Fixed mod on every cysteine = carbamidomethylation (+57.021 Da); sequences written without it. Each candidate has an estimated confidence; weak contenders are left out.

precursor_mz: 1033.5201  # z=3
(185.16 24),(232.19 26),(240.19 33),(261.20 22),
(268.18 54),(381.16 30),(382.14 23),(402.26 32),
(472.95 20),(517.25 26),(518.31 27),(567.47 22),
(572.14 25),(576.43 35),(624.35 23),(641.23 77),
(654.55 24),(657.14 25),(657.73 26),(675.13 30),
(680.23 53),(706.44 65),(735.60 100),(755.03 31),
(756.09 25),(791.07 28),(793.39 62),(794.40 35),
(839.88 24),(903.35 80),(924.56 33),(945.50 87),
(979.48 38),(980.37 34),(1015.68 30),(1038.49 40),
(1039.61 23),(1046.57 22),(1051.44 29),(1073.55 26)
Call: AMFHGLPGLN(deam)IEMPAVLYPTPLPQYDGR [0.35]; AMFHGLPGLNIEMPAVLYPTPLPQYDGR selected as M+1 [0.05]
The extra dalton could be deamidation or an isotope peak.
Measured neutral mass: 3097.538 Da
Explained peaks (top candidate):
232.19  y2
735.60  y6
945.50  y8
1046.57  y9
657.14  b6
924.56  b9
791.07  b15(2+)
185.16  b2-H2O
793.39  b8-H2O
794.40  b8-H2O isotope

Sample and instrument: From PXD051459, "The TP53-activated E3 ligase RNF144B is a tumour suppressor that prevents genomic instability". Sample source (organism): Mus musculus. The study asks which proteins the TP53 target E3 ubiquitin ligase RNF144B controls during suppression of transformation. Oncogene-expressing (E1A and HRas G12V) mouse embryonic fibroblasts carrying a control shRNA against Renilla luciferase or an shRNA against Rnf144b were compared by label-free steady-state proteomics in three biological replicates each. Digestion enzyme: trypsin. Fragmentation: HCD; instrument: Orbitrap Eclipse. Fragments were measured at unit resolution, so match them within 0.5 m/z.